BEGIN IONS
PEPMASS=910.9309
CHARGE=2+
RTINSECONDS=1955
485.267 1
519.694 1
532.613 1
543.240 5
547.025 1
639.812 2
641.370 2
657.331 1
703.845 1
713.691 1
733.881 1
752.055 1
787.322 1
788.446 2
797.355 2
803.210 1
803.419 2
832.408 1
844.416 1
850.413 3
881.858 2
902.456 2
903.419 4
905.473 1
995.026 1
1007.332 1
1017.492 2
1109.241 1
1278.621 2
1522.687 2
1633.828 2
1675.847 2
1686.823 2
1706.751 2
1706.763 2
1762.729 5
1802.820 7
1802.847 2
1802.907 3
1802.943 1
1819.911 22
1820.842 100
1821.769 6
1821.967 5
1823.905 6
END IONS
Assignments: 485.267: y5; 641.370: y6 +R; 788.446: y7 +F; 1278.621: y11; 639.812: y11²⁺; 1522.687: y13 +ED; 797.355: y14²⁺ +A; 543.240: b5; 1820.842: precursor
Best hit: INAEDPYN[Deamidated]DFRPSPGK (60%); other (40%)

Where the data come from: In terms of species, the sample is from Chryseobacterium nematophagum. Sample conditions: material: culture supernatant (secreted proteins); time: overnight culture; extract: TCA precipitation. Digestion of the proteins employed trypsin. MS/MS acquired on timsTOF HT.